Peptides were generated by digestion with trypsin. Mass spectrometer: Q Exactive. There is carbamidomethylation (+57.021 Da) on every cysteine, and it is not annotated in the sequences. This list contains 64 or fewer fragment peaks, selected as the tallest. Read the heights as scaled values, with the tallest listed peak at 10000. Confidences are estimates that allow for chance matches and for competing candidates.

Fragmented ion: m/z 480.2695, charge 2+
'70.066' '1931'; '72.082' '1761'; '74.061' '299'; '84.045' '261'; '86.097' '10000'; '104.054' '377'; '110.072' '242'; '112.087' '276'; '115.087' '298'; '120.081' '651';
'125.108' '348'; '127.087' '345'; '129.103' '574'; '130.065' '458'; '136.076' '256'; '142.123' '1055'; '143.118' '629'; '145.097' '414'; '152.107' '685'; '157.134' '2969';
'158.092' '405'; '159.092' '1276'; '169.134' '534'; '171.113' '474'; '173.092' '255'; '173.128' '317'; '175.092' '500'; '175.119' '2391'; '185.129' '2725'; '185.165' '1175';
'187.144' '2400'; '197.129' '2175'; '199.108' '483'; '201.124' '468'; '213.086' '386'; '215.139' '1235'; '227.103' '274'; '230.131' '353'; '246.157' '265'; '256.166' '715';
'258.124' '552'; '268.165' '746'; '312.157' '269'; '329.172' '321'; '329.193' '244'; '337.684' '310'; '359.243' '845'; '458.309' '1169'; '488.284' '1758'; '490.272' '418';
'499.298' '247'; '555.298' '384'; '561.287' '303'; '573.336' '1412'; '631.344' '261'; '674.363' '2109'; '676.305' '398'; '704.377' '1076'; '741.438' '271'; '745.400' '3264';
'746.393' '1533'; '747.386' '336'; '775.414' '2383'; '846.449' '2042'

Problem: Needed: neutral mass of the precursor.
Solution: Take the m/z, subtract 1.00728, multiply what remains by 2, and you get 958.524 Da.

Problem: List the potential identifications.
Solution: LAAMDAVLR
Match probability: 95%

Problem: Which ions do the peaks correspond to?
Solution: [(72.082, "immonium V"), (86.097, "immonium L/I"), (104.054, "immonium M"), (112.087, "immonium R-NH3"), (143.118, "int(AV-CO)"), (157.134, "a2"), (158.092, "y1-NH3"), (171.113, "int(AV)"), (175.119, "y1"), (185.129, "b2"), (256.166, "b3"), (458.309, "y4"), (573.336, "y5"), (704.377, "y6"), (775.414, "y7"), (846.449, "y8")]
Further peaks fit a co-eluting peptide: LTAWELAR, 2+, precursor 480.27. Ions: b2 215.139, y2 246.157, y3 359.243, y4 488.284, y5 674.363, y6 745.400